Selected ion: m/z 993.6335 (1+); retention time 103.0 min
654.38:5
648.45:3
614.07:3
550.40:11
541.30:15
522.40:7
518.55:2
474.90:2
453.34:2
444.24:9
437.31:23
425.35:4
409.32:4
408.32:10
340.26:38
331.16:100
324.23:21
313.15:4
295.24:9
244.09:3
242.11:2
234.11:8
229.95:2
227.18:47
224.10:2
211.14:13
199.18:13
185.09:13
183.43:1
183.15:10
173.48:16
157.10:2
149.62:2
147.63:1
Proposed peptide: LLLLPLPSGA (confidence 0.99)
Mods: none; Chemical formula: C48H84N10O12; Monoisotopic mass: 992.6270 Da; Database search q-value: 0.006; Protein: Neuropeptide W (NPW, Q8N729); Location: 23-32; Order not fixed by the main ion series: S8-A10
Peak identities:
m/z 234.11: y(3)
m/z 331.16: y(4)
m/z 444.24: y(5)
m/z 541.30: y(6)
m/z 654.38: y(7)
m/z 227.18: b(2)
m/z 340.26: b(3)
m/z 453.34: b(4)
m/z 550.40: b(5)
m/z 313.15: y(4)-H2O
m/z 199.18: a(2)
m/z 425.35: a(4)
m/z 522.40: a(5)
m/z 157.10: int. PS-CO
m/z 183.15: int. LP-CO
m/z 185.09: int. PS
m/z 211.14: int. LP
m/z 224.10: int. PSG-H2O
m/z 242.11: int. PSG
m/z 324.23: int. LLP
m/z 437.31: int. LLLP

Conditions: Species of origin: Homo sapiens. The sample: run type: fraction series; strain: SK-N-MC expressing HLA-A*02:01; material: cells; health: Ewing sarcoma; treatment: untreated; extract: HLA class I peptides (bb7.2 immunoprecipitation); fraction: 8. Enzyme: none (no digestion step). Mass spectrometer: Orbitrap Fusion.